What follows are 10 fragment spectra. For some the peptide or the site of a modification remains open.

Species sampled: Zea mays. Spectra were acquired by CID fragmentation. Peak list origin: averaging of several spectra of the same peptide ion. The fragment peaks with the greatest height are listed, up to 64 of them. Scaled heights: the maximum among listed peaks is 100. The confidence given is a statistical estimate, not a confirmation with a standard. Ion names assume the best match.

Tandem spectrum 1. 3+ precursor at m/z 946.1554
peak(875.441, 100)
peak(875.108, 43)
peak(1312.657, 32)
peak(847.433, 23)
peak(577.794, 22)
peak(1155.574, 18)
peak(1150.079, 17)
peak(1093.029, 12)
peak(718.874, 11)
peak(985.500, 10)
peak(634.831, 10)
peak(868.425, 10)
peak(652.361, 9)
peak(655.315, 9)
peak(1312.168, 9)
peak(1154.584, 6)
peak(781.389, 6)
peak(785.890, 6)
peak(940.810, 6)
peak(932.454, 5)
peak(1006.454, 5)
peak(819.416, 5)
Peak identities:
mz,ion
781.389,y7
1154.584,y10 +PYL
577.794,y10^2
1093.029,y20^2
1312.168,y24^2
875.108,y24^3
652.361,b6
868.425,b8 +SE
875.441,y24^3+i
Top candidate: NVPDIISEYLGAEPALPYLSPHLDGR
Certainty: uncertain, 60%
Competing matches: -

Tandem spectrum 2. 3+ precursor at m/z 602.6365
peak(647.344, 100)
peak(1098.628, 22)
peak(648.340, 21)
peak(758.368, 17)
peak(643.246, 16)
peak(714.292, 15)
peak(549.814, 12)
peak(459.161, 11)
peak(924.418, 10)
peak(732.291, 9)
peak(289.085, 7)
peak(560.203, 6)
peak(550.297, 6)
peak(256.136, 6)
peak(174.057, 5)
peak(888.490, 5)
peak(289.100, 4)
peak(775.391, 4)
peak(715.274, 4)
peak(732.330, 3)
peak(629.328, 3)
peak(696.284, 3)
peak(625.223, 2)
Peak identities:
mz,ion
550.297,y6
647.344,y7 +P
775.391,y8 +Q
888.490,y9 +L
1098.628,y11 +PL
549.814,y11^2
629.328,y7-H2O
758.368,y8-NH3
256.136,PSA internal
648.340,y7+i
Top candidate: MDSTTTAPLLQPSAASSK
Certainty: probable, 90%
Competing matches: -
Monoisotopic mass: 1804.8877 Da

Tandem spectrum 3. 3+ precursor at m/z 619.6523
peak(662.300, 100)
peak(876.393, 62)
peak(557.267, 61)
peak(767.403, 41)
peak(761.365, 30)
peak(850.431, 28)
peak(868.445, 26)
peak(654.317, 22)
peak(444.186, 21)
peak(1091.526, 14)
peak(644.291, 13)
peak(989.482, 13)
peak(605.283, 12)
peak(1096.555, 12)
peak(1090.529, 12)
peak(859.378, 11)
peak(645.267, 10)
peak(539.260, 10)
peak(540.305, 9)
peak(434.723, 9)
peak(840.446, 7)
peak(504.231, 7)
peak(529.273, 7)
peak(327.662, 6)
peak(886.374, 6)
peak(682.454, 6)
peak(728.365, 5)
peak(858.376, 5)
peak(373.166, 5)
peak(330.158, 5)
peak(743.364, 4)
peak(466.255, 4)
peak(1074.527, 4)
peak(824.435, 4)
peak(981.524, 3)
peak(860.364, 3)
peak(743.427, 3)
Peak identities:
mz,ion
504.231,y4
605.283,y5 +T
662.300,y6 +G
761.365,y7 +V
876.393,y8 +D
989.482,y9 +I
1090.529,y10 +T
444.186,b4
557.267,b5 +L
654.317,b6 +P
767.403,b7 +I
868.445,b8 +T
981.524,b9 +I
1096.555,b10 +D
373.166,y3-NH3
644.291,y6-H2O
645.267,y6-NH3
743.364,y7-H2O
858.376,y8-H2O
859.378,y8-NH3
539.260,b5-H2O
850.431,b8-H2O
529.273,a5
840.446,a8
330.158,TID internal
1091.526,y10+i
Top candidate: PSVC(cam)LPITIDVGTNNEK
Certainty: secure, 99%
Competing matches: -
Monoisotopic mass: 1855.9350 Da

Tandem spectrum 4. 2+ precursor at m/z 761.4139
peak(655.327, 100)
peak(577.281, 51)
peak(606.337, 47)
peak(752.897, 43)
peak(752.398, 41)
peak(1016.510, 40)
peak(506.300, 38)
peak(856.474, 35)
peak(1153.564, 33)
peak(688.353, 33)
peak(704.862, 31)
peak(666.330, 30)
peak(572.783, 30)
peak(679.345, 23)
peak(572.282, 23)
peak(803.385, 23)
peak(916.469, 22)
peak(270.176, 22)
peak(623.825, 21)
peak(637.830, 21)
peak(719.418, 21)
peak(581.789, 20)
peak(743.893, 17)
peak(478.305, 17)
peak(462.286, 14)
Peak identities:
mz,ion
462.286,y4
606.337,y6 +GS
719.418,y7 +L
856.474,y8 +H
1016.510,y9 +C(cam)
1153.564,y10 +H
577.281,y10^2
655.327,y12^2 +GV
704.862,y13^2 +V
270.176,b3 +LVG
506.300,b5 +VH
666.330,b6 +C(cam)
803.385,b7 +H
916.469,b8 +L
637.830,b12^2
688.353,b13^2 +T
572.282,b11-H2O^2
679.345,b13-H2O^2
478.305,a5
752.398,prec-H2O^2
752.897,prec-NH3^2
572.783,b11-H2O^2+i
Top candidate: LVGVHC(cam)HLGSTITK
Certainty: secure, 99%
Competing matches: -
Monoisotopic mass: 1520.8133 Da

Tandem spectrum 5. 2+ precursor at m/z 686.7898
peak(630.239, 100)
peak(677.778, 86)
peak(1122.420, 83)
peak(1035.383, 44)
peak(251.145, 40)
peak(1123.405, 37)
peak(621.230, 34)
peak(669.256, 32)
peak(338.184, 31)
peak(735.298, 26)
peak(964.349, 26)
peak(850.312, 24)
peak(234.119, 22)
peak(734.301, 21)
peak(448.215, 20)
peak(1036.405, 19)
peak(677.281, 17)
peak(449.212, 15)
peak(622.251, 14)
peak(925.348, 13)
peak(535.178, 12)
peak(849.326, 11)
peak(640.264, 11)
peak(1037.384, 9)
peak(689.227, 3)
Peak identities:
mz,ion
448.215,y4
677.281,y6 +ND
734.301,y7 +G
849.326,y8 +D
964.349,y9 +D
1035.383,y10 +A
1122.420,y11 +S
630.239,y12^2 +H
251.145,b2 +LH
338.184,b3 +S
925.348,b9
621.230,y12-H2O^2
1123.405,b11-H2O
677.778,prec-H2O^2
Top candidate: LHSADDGNDSEGR
Certainty: secure, 99%
Competing matches: -
Monoisotopic mass: 1371.5651 Da

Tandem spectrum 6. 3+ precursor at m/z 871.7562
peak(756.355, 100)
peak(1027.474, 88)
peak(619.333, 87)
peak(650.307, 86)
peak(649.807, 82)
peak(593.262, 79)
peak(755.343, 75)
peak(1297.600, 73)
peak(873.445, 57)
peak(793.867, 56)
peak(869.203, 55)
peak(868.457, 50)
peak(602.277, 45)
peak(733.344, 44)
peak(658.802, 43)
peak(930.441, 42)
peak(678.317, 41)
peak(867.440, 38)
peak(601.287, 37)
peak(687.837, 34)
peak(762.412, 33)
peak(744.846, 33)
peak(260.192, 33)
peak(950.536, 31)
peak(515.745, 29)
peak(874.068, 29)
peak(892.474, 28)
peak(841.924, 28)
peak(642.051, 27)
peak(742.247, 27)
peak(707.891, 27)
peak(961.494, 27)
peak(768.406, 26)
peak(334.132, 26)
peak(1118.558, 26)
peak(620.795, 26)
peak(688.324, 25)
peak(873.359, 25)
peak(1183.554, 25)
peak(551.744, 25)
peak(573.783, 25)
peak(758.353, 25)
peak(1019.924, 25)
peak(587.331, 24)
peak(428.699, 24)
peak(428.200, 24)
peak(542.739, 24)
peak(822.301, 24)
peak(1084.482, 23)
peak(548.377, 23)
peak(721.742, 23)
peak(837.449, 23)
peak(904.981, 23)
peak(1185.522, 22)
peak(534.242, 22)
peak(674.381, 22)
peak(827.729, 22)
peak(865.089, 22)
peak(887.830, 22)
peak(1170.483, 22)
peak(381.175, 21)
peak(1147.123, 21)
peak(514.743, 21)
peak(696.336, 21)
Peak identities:
mz,ion
260.192,y2 +LK
619.333,y5 +PDF
867.440,y7 +TF
1027.474,y8 +C(cam)
1183.554,y10 +GV
620.795,y11^2 +G
1297.600,y12 +G
755.343,b7
1084.482,b10-H2O
1185.522,b11-H2O
Top candidate: NPDVSELPSYTLGGGVC(cam)TFPDFLK
Certainty: probable, 90%
Competing matches: -
Monoisotopic mass: 2612.2469 Da

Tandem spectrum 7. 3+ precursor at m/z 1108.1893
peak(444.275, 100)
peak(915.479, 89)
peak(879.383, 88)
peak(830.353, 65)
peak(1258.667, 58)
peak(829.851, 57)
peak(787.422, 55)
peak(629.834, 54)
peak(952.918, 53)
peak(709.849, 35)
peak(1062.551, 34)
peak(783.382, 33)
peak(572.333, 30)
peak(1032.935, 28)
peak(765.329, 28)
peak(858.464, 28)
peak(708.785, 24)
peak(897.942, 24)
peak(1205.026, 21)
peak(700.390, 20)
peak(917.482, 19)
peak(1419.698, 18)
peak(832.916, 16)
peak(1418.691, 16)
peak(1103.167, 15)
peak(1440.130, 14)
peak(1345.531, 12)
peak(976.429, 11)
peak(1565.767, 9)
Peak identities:
mz,ion
444.275,y4
572.333,y5 +Q
700.390,y6 +Q
787.422,y7 +S
858.464,y8 +A
915.479,y9 +G
1062.551,y10 +F
1258.667,y12 +PV
629.834,y12^2
1418.691,y13 +C(cam)
709.849,y13^2
1565.767,y14 +F
783.382,y14^2
832.916,y15^2 +V
1345.531,b14
1419.698,y13+i
Top candidate: N(deam)LAGGSNDGNSDELALEVFC(cam)PVFGASQQPISK
Certainty: outside chance, 30%
Competing matches: NLAGGSN(deam)DGNSDELALEVFC(cam)PVFGASQQPISK - outside chance, 30%; NLAGGSNDGN(deam)SDELALEVFC(cam)PVFGASQQPISK - outside chance, 25%

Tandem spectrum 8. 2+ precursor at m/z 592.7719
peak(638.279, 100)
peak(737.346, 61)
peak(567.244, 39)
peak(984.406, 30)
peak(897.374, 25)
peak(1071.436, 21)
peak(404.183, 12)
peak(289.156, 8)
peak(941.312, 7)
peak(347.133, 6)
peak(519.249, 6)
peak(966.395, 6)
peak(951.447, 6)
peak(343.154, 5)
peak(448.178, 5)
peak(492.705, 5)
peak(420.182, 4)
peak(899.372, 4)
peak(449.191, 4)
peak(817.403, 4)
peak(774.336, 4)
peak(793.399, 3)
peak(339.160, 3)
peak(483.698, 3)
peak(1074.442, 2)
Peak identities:
mz,ion
289.156,y3 +GGR
404.183,y4 +D
567.244,y5 +Y
638.279,y6 +A
737.346,y7 +V
897.374,y8 +C(cam)
449.191,y8^2
984.406,y9 +S
492.705,y9^2
1071.436,y10 +S
448.178,b4
966.395,y9-H2O
483.698,y9-H2O^2
420.182,a4
347.133,SC(cam)V internal
Top candidate: LSSC(cam)VAYDGGR
Certainty: secure, 99%
Competing matches: -
Monoisotopic mass: 1183.5292 Da

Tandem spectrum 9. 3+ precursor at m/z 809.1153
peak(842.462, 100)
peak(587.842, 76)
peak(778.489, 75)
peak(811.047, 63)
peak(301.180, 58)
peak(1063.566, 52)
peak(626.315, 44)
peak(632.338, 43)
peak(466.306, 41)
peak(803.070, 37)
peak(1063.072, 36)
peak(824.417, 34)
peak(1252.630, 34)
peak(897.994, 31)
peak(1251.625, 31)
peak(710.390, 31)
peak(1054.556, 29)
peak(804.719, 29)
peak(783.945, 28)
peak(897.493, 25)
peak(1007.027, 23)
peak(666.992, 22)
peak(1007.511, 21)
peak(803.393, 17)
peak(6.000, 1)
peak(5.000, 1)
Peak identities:
mz,ion
301.180,y3 +PGK
632.338,y6 +MSI
1007.511,y9 +FDL
1251.625,y11 +PF
626.315,y11^2
824.417,y15^2
466.306,b4
778.489,b7 +PSK
587.842,b11^2
897.493,b16^2
1063.072,b19^2 +MSI
1054.556,b19-NH3^2
897.994,b16^2+i
1063.566,b19^2+i
1252.630,y11+i
Top candidate: LRPVPSKPADLPFFDLMSIPGK
Certainty: probable, 90%
Competing matches: -
Monoisotopic mass: 2424.3239 Da

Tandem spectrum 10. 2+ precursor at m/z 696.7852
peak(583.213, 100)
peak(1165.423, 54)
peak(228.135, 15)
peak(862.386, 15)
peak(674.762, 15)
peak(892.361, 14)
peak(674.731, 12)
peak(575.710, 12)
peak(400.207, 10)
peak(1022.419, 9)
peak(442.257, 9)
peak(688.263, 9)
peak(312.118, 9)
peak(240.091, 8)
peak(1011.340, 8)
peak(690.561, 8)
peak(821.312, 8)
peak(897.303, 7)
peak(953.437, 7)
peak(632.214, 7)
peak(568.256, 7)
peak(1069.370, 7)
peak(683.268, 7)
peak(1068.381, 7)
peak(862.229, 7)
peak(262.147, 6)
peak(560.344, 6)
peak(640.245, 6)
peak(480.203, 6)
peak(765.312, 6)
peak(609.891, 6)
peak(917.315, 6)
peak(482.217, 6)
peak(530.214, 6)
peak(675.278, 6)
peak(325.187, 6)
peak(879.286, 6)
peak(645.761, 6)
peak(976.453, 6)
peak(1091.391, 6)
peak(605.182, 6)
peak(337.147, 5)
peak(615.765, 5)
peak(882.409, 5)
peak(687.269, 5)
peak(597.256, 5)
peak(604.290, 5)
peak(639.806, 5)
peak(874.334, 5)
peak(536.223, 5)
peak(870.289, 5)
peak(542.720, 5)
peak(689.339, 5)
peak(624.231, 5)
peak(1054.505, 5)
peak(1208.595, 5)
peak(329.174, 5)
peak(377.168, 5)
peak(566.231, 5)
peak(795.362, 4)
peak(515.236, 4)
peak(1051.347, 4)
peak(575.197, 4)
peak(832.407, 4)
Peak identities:
mz,ion
897.303,y7
1011.340,y8 +N
1068.381,y9 +G
1165.423,y10 +P
583.213,y10^2
228.135,b2 +NI
325.187,b3 +P
879.286,y7-H2O
1051.347,y9-NH3
688.263,prec-NH3^2
1069.370,y9+i
Top candidate: NIPGNDSC(cam)AEC(cam)R
Certainty: probable, 90%
Competing matches: -
Monoisotopic mass: 1391.5558 Da